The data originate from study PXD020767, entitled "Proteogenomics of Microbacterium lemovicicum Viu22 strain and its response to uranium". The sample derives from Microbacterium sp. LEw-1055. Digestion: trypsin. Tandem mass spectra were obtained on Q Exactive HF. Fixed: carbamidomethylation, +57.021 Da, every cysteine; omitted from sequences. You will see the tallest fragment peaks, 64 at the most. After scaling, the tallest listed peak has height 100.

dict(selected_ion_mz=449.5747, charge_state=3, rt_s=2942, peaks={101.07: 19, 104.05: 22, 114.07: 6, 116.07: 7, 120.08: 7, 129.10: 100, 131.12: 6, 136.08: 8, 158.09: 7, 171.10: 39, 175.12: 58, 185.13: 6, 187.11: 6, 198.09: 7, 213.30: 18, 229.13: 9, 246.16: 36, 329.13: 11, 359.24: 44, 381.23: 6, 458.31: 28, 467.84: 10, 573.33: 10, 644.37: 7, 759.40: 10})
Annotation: 175.12 = y1 +R; 246.16 = y2 +A; 359.24 = y3 +L; 458.31 = y4 +V; 573.33 = y5 +D; 644.37 = y6 +A; 759.40 = y7 +D; 158.09 = y1-NH3; 229.13 = y2-NH3; 198.09 = b2-H2O; 329.13 = b3-H2O; 101.07 = a1; 185.13 = internal-LA; 104.05 = imm. M
Proposed sequence: QSMLKDADVLAR [secure, 99%]
Calculated monoisotopic mass: 1345.7024 Da
Observed mass: 1345.702 Da
Residues the ladder does not order: Q1-K5